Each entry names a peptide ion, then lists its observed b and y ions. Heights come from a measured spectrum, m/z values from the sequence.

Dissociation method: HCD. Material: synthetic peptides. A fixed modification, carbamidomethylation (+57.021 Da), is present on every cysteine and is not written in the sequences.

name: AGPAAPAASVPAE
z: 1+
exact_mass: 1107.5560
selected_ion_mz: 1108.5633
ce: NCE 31
peak_mz: [536.283, 368.193, 465.246, 607.320, 316.150, 297.156, 694.352, 793.420, 741.378, 226.119]
i: [1.000, 0.890, 0.580, 0.460, 0.380, 0.360, 0.270, 0.200, 0.150, 0.100]
ann: ["b7", "b5", "b6", "b8", "y3", "b4", "b9", "b10", "y8", "b3"]

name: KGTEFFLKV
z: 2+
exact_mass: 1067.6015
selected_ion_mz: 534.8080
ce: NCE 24
peak_mz: [823.435, 246.181, 940.514, 710.351, 476.269, 951.530, 118.086, 359.265, 186.124, 416.214, 563.282, 653.402, 883.492, 782.445]
i: [1.000, 0.230, 0.230, 0.160, 0.120, 0.100, 0.070, 0.050, 0.030, 0.030, 0.030, 0.030, 0.030, 0.020]
ann: ["b7", "y2", "y8", "b6", "b8^2+", "b8", "y1", "y3", "b2", "b4", "b5", "y5", "y7", "y6"]

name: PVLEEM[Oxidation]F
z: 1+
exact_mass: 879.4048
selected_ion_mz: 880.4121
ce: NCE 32
peak_mz: [197.128, 439.255, 310.213, 568.298, 313.122, 442.164, 684.291, 715.333, 166.086]
i: [1.000, 0.490, 0.470, 0.370, 0.300, 0.140, 0.110, 0.080, 0.050]
ann: ["b2", "b4", "b3", "b5", "y2", "y3", "y5", "b6", "y1"]

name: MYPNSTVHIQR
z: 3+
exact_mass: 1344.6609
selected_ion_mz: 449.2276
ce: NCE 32
peak_mz: [553.320, 840.469, 526.286, 954.512, 416.262, 652.389, 477.759, 753.437, 303.178, 420.738, 175.119, 277.164, 295.111, 326.698, 377.222, 607.817, 1051.564]
i: [1.000, 0.770, 0.690, 0.620, 0.540, 0.500, 0.450, 0.380, 0.330, 0.290, 0.280, 0.270, 0.160, 0.110, 0.080, 0.040, 0.020]
ann: ["y4", "y7", "y9^2+", "y8", "y3", "y5", "y8^2+", "y6", "y2", "y7^2+", "y1", "y4^2+", "b2", "y5^2+", "y6^2+", "y10^2+", "y9"]

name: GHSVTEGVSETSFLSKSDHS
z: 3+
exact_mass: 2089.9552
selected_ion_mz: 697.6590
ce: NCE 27
peak_mz: [195.088, 948.945, 660.295, 855.894, 243.109, 282.120, 767.368, 773.379, 905.429, 920.447, 1007.479, 740.849, 554.767, 662.804, 668.300, 573.263, 924.934, 1108.527, 1324.602, 381.188, 445.168, 504.243, 805.371, 460.727, 482.236, 611.278, 854.400, 384.188, 387.193, 427.704, 542.749, 619.288, 983.443, 1237.570, 330.651, 712.339, 1084.491, 1171.523, 1318.591, 106.050, 358.136]
i: [1.000, 0.744, 0.512, 0.349, 0.279, 0.279, 0.256, 0.256, 0.256, 0.233, 0.233, 0.209, 0.186, 0.186, 0.186, 0.163, 0.163, 0.163, 0.140, 0.116, 0.116, 0.116, 0.116, 0.093, 0.093, 0.093, 0.093, 0.070, 0.070, 0.070, 0.070, 0.070, 0.070, 0.070, 0.047, 0.047, 0.047, 0.047, 0.047, 0.023, 0.023]
ann: ["b2", "y18^2+", "y6", "y16^2+", "y2", "b3", "b8", "y7", "y17^2+", "y8", "y9", "y14^2+", "y10^2+", "y12^2+", "b7", "y5", "b18^2+", "y10", "y12", "b4", "y4", "y9^2+", "y15^2+", "y8^2+", "b5", "b6", "b9", "b8^2+", "y7^2+", "b9^2+", "b11^2+", "y11^2+", "b10", "y11", "y6^2+", "y13^2+", "b11", "b12", "b13", "y1", "y3"]

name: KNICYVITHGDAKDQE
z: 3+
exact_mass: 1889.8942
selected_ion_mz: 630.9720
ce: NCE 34
peak_mz: [148.060, 496.765, 679.323, 762.326, 450.196, 778.392, 899.385, 1000.433, 590.278, 651.319, 686.838, 516.260, 808.398, 356.229, 519.241, 891.476, 1113.517, 243.145, 688.328, 768.343, 824.885, 500.720, 557.262, 705.305, 750.885, 872.428, 992.523, 1212.585, 389.699]
i: [1.000, 0.238, 0.238, 0.238, 0.214, 0.191, 0.167, 0.167, 0.143, 0.143, 0.143, 0.119, 0.119, 0.095, 0.095, 0.095, 0.095, 0.071, 0.071, 0.071, 0.071, 0.048, 0.048, 0.048, 0.048, 0.048, 0.048, 0.048, 0.024]
ann: ["y1", "b8^2+", "b5", "y7", "y8^2+", "b6", "y8", "y9", "y5", "b11^2+", "b12^2+", "b4", "b14^2+", "b3", "y4", "b7", "y10", "b2", "y12^2+", "y13^2+", "y14^2+", "y9^2+", "y10^2+", "y6", "b13^2+", "b15^2+", "b8", "y11", "b6^2+"]

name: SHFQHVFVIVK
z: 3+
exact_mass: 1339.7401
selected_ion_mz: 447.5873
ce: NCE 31
peak_mz: [442.214, 225.098, 368.680, 147.113, 637.284, 605.402, 319.146, 491.748, 246.181, 500.225, 883.421, 736.353, 372.167, 359.265, 982.489, 458.334, 704.471, 421.268, 841.529, 558.832, 548.290, 1095.573]
i: [1.000, 0.860, 0.780, 0.770, 0.720, 0.660, 0.610, 0.590, 0.540, 0.420, 0.320, 0.300, 0.280, 0.270, 0.270, 0.200, 0.180, 0.150, 0.120, 0.090, 0.040, 0.040]
ann: ["b7^2+", "b2", "b6^2+", "y1", "b5", "y5", "b5^2+", "b8^2+", "y2", "b4", "b7", "b6", "b3", "y3", "b8", "y4", "y6", "y7^2+", "y7", "y9^2+", "b9^2+", "b9"]